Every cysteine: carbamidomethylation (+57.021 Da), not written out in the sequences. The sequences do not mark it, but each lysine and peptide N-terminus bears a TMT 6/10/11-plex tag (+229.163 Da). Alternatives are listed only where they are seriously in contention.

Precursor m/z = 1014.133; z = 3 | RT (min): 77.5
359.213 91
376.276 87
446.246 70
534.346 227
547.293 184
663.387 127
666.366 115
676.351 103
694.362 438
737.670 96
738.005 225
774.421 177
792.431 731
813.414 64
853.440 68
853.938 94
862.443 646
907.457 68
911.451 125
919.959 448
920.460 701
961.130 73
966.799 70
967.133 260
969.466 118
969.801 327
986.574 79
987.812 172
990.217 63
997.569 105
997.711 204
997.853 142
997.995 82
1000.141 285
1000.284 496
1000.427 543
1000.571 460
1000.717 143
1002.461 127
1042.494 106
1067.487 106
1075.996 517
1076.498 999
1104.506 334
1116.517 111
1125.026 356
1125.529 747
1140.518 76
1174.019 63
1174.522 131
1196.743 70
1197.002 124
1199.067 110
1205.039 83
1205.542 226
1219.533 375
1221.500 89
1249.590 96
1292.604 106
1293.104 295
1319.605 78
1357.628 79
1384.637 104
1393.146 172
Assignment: ESTFPS[+79.9663]EDDVTFRQNADEEGTK
Posterior probability: 99%
Modifications: phosphorylation on S6; Formula: C120[13C]8H197N30[15N]2O51P; Intensity explained: 62%; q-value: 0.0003; Protein's organism: Plasmodium falciparum; Stretches of unproven order: P5-D8, V10-A16, G20-T21
Matched peaks:
b1: 359.213
y1: 376.276
b2: 446.246
y3: 534.346
b3: 547.293
y4: 663.387
a4: 666.366
b4-H2O: 676.351
b4: 694.362
y5-H2O: 774.421
y5: 792.431
y13-H2O^2+: 853.440
y13-NH3^2+: 853.938
y13^2+: 862.443
y6: 907.457
y14-NH3^2+: 911.451
y14^2+: 919.959
y14^2+ isotope: 920.460
b17-H3PO4^2+: 1075.996
y17-H3PO4^2+: 1076.498
b8-H3PO4: 1104.506
y18-H3PO4^2+: 1125.026
y18-H3PO4^2+ isotope: 1125.529
b18-H3PO4^2+: 1140.518
y18^2+: 1174.019
y18^2+ isotope: 1174.522
b19-H3PO4^2+: 1205.039
b19-H3PO4^2+ isotope: 1205.542
b9-H3PO4: 1219.533
y21-H3PO4^2+: 1292.604
y21-H3PO4^2+ isotope: 1293.104

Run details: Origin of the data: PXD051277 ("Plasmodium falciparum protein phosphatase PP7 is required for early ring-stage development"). The sample was prepared from Plasmodium falciparum 3D7. Sample details: strain: 3D7 DiCre PP7-HA:loxP; material: schizonts (saponin-lysed parasite pellet); medium: RPMI 1640 with Albumax II in human erythrocytes; extract: SMOAC phosphopeptide enrichment, basic reversed-phase fractionation; tmt channels: vehicle (DMSO) vs rapamycin-induced PP7 disruption, 5 each; fraction: fraction 4. The proteins had been digested by trypsin. Precursors were fragmented using CID; instrument: Orbitrap Eclipse.